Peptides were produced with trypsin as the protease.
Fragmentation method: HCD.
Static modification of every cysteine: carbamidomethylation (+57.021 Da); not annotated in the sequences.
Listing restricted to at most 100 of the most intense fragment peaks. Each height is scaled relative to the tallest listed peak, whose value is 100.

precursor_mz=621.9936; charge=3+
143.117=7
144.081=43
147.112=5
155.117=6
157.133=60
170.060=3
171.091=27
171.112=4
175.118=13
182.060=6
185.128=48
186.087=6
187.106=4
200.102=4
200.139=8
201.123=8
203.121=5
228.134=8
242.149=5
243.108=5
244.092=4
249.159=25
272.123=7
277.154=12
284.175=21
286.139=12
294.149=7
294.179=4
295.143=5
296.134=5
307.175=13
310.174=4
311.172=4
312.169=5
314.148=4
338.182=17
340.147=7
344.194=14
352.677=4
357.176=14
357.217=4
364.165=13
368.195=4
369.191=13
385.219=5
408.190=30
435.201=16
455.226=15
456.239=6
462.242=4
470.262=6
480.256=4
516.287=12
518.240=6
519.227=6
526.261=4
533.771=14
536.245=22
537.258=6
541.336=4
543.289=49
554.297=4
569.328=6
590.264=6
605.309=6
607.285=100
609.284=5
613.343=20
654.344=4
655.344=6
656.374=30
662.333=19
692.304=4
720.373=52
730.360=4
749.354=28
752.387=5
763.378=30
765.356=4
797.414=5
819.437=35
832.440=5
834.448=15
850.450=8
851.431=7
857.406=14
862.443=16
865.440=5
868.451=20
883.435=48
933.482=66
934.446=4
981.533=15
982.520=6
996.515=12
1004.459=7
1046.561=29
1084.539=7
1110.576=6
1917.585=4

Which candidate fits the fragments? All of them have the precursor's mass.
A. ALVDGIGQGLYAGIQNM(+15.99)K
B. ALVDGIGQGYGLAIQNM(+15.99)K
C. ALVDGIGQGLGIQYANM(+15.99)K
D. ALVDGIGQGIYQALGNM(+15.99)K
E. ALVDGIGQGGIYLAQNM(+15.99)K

E: ALVDGIGQGGIYLAQNM(+15.99)K.

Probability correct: 0.99
Ions assigned: 147.112 y1; 294.149 y2; 408.190 y3; 536.245 y4; 607.285 y5; 720.373 y6; 883.435 y7; 996.515 y8; 1110.576 y10; 185.128 b2; 456.239 b5; 569.328 b6; 868.451 b10; 981.533 b11; 344.194 y3-CH4SO; 518.240 y4-H2O; 519.227 y4-NH3; 543.289 y5-CH4SO; 590.264 y5-NH3; 656.374 y6-CH4SO; 819.437 y7-CH4SO; 1046.561 y10-CH4SO; 850.450 b10-H2O; 851.431 b10-NH3; 157.133 a2; 541.336 a6; 228.134 internal GIG; 243.108 internal GQG; 272.123 internal VDG; 286.139 internal DGI; 314.148 internal AQN